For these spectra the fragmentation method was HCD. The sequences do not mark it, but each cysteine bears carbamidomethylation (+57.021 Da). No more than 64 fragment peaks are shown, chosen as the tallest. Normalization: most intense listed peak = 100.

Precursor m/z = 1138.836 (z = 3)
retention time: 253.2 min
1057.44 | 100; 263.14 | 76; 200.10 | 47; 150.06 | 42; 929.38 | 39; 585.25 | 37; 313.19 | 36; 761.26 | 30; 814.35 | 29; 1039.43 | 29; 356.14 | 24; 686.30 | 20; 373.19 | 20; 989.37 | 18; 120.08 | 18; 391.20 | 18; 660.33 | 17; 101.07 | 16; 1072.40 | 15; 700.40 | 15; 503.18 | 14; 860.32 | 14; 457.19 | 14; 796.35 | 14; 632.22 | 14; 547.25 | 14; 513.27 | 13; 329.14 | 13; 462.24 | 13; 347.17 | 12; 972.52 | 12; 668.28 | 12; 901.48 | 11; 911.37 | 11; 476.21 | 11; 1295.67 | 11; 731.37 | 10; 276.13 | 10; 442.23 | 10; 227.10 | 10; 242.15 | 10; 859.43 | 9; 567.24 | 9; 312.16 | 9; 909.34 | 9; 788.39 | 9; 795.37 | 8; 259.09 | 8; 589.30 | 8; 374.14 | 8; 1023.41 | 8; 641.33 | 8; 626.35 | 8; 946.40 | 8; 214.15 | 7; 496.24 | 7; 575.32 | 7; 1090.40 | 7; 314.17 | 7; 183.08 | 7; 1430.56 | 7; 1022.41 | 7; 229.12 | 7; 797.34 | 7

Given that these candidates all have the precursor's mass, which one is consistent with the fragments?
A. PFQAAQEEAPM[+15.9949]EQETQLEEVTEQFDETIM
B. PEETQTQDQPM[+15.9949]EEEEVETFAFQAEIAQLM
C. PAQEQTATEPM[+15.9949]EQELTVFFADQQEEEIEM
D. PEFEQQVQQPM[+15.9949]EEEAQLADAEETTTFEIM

Candidate B.

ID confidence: very high, 99%
Explained peaks: 101.07 -> immonium Q, 120.08 -> immonium F, 150.06 -> y1, 200.10 -> internal QA, 214.15 -> internal QL-CO, 227.10 -> b2, 229.12 -> internal EV, 242.15 -> internal QL, 259.09 -> internal EE, 263.14 -> y2, 276.13 -> internal FQ, 313.19 -> internal IAQ, 329.14 -> internal QAE, 347.17 -> internal AFQ, 356.14 -> b3, 373.19 -> y3-H2O, 374.14 -> internal PM[+15.9949]E, 391.20 -> y3, 442.23 -> internal QAEI, 457.19 -> b4, 462.24 -> y4, 476.21 -> internal FQAE, 503.18 -> internal PM[+15.9949]EE, 567.24 -> b5-H2O, 575.32 -> y5, 585.25 -> b5, 632.22 -> internal PM[+15.9949]EEE, 668.28 -> b6-H2O, 686.30 -> b6, 761.26 -> internal PM[+15.9949]EEEE, 796.35 -> b7-H2O, 814.35 -> b7, 911.37 -> b8-H2O, 929.38 -> b8, 1039.43 -> b9-H2O, 1057.44 -> b9, 1430.56 -> b12